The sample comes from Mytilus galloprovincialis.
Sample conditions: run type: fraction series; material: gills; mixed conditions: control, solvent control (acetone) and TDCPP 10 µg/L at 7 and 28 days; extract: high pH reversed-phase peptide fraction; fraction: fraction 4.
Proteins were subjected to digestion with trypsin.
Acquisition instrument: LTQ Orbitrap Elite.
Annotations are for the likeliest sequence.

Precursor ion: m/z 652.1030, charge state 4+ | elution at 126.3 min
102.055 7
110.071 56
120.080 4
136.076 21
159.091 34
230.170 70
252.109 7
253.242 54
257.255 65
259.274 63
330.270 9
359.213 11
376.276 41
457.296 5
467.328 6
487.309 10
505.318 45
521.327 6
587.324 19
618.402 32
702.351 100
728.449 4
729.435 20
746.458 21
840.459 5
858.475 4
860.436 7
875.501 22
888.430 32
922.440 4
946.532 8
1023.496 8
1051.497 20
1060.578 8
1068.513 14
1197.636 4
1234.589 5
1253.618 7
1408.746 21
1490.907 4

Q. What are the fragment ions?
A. 376.276 (y1 +K[TMT6plex]) | 505.318 (y2 +E) | 618.402 (y3 +L) | 746.458 (y4 +Q) | 875.501 (y5 +E) | 946.532 (y6 +A) | 1060.578 (y7 +N) | 1197.636 (y8 +H) | 359.213 (b1 +[TMT6plex]-E) | 587.324 (b3 +LD) | 702.351 (b4 +D) | 888.430 (b5 +W) | 1051.497 (b6 +Y) | 1408.746 (b7 +K[TMT6plex]) | 487.309 (y2-H2O) | 728.449 (y4-H2O) | 729.435 (y4-NH3) | 858.475 (y5-NH3) | 860.436 (a5) | 1023.496 (a6) | 252.109 (int(HN)) | 521.327 (int(YK[TMT6plex])) | 102.055 (immonium E) | 110.071 (immonium H) | 136.076 (immonium Y) | 159.091 (immonium W) | 230.170 (intact tag)

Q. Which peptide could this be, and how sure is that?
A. [TMT6plex]-ELDDWYK[TMT6plex]HNAEQLEK[TMT6plex], 99%